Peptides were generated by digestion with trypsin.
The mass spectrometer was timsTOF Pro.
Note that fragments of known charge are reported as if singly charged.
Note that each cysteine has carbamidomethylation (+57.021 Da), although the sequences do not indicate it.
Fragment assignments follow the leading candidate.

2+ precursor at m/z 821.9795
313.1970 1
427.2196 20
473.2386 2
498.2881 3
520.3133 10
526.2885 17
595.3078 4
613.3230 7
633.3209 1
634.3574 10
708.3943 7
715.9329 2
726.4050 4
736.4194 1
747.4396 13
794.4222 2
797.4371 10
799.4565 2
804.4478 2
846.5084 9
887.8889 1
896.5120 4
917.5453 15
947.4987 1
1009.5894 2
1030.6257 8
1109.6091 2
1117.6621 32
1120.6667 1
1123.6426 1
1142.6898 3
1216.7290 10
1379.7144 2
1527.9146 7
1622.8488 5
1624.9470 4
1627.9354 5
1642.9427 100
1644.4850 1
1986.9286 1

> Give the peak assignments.
1642.9427 = precursor; 1117.6621 = y10; 427.2196 = b3; 526.2885 = b4; 917.5453 = y8; 747.4396 = y6; 797.4371 = b7; 520.3133 = y4; 634.3574 = y5; 1216.7290 = y11; 846.5084 = y7; 1030.6257 = y9; 613.3230 = b5; 1527.9146 = y13; 708.3943 = b6-18; 726.4050 = b6; 896.5120 = b8; 595.3078 = b5-18; 1009.5894 = b9; 715.9329 = y12^2; 1123.6426 = b10

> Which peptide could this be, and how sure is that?
DPK[+86.0368]VSLAVLNPYIK
Estimated probability: 0.90

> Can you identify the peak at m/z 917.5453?
At m/z 917.5453: y8, corresponding to the last 8 residues (AVLNPYIK), charge 1+.